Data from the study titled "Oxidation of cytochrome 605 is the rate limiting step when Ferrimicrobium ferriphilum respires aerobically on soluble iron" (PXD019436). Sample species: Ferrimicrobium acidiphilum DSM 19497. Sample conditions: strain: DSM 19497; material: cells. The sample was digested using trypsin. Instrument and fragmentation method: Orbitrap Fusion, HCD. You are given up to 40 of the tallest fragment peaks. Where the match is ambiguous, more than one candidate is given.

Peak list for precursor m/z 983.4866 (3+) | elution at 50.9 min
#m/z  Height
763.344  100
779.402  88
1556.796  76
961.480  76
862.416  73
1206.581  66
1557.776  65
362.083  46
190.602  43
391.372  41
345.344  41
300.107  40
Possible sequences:
1) LSTMEMESALLSVPGVAEAAVVGVDDETK - toss-up
Measured neutral mass: 2947.438 Da
Interpreted peaks: 763.344 (y7) | 862.416 (y8) | 961.480 (y9) | 1206.581 (b11) | 1556.796 (y16)